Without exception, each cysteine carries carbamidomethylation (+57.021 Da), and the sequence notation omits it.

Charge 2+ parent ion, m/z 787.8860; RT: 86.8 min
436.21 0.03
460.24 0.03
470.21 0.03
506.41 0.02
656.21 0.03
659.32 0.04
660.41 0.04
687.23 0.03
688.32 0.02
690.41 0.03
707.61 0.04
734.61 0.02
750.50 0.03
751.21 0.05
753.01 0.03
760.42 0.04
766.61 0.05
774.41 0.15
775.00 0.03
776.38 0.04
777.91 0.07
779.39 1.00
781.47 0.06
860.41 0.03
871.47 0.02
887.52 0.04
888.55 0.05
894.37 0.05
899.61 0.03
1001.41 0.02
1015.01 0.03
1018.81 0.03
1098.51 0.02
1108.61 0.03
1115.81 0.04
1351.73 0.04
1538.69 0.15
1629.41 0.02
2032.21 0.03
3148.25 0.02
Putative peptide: APGSFVEISPQDAEK
Assignment confidence: 0.90
Calculated monoisotopic mass: 1573.7624 Da
Explained intensity: 16%
Bonds covered: 4 of 14
Source protein: nitrate reductase (cytochrome) (dnm_034450, A0A975BKU2)
Location: 454-468
Precursor neutral mass: 1573.757 Da
Marked peaks:
774.41,y7
888.55,b9
660.41,a7
887.52,y8
1115.81,y10
860.41,a9
460.24,b5
871.47,b9-NH3
1098.51,y10-NH3

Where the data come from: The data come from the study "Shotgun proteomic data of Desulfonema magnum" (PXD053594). Sample source (organism): Desulfonema magnum str. Montpellier. Sample conditions: material: cells; medium: propionate; extract: whole-cell lysate, in-solution tryptic digest (shotgun). Cleavage enzyme: trypsin. Which instrument? Bruker Daltonics amaZon series. Expect fragment mass errors of up to 0.5 m/z.